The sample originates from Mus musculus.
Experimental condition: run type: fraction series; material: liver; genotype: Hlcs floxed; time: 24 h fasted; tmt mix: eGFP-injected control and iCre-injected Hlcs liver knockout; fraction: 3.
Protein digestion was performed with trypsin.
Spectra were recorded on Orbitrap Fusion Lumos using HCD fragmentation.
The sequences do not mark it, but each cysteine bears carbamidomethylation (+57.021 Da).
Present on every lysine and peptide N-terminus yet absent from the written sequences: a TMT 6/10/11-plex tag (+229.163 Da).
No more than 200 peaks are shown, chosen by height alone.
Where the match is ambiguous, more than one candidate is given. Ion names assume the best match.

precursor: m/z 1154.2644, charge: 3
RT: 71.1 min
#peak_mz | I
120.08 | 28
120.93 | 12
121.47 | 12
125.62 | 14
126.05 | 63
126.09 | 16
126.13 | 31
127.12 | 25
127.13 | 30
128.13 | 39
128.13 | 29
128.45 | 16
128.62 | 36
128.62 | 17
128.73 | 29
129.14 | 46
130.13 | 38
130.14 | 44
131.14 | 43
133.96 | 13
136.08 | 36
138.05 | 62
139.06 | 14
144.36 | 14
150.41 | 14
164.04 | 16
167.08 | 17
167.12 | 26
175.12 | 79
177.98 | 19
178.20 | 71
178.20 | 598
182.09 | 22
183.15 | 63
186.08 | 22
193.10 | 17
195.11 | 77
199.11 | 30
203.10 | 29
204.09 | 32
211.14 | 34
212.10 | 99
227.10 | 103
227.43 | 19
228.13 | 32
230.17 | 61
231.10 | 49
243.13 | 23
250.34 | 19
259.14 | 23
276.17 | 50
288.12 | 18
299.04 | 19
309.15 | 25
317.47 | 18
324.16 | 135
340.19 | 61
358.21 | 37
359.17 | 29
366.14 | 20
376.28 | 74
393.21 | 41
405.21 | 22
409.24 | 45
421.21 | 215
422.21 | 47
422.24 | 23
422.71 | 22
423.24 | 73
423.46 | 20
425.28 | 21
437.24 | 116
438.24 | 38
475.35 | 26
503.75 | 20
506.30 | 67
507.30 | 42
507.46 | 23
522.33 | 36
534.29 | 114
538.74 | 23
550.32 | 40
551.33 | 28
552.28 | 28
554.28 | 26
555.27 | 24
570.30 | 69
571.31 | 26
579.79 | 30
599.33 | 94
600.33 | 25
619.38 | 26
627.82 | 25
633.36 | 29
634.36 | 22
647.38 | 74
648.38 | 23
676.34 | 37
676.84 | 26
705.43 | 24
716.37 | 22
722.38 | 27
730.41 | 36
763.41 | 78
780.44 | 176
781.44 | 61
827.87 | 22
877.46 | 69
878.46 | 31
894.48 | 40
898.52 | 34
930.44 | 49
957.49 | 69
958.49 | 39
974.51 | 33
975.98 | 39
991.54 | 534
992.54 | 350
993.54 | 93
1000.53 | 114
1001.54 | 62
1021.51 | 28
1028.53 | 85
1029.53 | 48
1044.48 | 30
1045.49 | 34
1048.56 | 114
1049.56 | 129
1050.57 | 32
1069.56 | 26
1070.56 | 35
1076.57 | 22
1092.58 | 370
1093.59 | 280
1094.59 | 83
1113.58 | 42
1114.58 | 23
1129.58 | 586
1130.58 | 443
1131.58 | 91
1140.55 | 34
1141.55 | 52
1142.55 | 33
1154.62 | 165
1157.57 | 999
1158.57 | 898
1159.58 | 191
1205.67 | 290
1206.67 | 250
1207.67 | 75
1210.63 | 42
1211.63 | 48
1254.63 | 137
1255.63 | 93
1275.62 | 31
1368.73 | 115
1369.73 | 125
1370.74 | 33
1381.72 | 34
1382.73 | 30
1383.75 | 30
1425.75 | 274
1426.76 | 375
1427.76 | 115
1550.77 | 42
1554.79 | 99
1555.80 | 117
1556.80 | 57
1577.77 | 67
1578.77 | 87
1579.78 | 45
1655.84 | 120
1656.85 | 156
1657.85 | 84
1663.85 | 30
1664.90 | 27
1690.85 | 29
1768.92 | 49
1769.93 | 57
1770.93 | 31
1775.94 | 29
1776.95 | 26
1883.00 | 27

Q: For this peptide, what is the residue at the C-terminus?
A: Arginine, R.

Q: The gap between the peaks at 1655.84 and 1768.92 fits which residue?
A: The match is leucine or isoleucine (L/I): gap 113.08, residue mass 113.08.

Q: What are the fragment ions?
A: y1 at 175.12, y2 at 276.17, y3 at 423.24, y4 at 570.30, y6 at 780.44, y7 at 894.48, y8 at 991.54, y9 at 1092.58, y10 at 1205.67, y11 at 1368.73, y12 at 1425.75, y13 at 1554.79, y14 at 1655.84, y15 at 1768.92, y2-NH3 at 259.14, y6-NH3 at 763.41, y7-NH3 at 877.46, y8-NH3 at 974.51, int(TEG) at 288.12, int(PNP) at 309.15, int(EPP) at 324.16, int(PEL) at 340.19, int(PIF) at 358.21, int(PFN) at 359.17, int(EPPP) at 421.21, int(PNPI) at 422.24, int(PPEL) at 437.24, int(PPPEL) at 534.29, int(PPELL) at 550.32, int(PPPELL) at 647.38, Imm-F at 120.08, Imm-Y at 136.08, cleaved tag at 230.17, tag reporter at 126.13, tag reporter at 127.12, tag reporter at 127.13, tag reporter at 128.13, tag reporter at 128.13, tag reporter at 129.14, tag reporter at 130.13, tag reporter at 130.14, tag reporter at 131.14, int(EPPP) isotope at 422.21, int(PPEL) isotope at 438.24, int(PPELL) isotope at 551.33, y4 isotope at 571.31, int(PPPELL) isotope at 648.38, y6 isotope at 781.44, y7-NH3 isotope at 878.46, y8 isotope at 992.54, y8 2nd isotope at 993.54, y9 isotope at 1093.59, y9 2nd isotope at 1094.59, y10 isotope at 1206.67, y10 2nd isotope at 1207.67, y11 isotope at 1369.73, y11 2nd isotope at 1370.74, y12 isotope at 1426.76, y12 2nd isotope at 1427.76, y13 isotope at 1555.80, y13 2nd isotope at 1556.80, y14 isotope at 1656.85, y14 2nd isotope at 1657.85, y15 isotope at 1769.93, y15 2nd isotope at 1770.93

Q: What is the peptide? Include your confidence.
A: SQRPFNAEPPPELLTEGYITPNPIFFTR, 90%

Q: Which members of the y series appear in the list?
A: y1, y2, y3, y4, y6, y7, y8, y9, y10, y11, y12, y13, y14 and y15.

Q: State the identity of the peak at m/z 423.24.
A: m/z 423.24 corresponds to y3, i.e. the last 3 residues (FTR), charge 1+.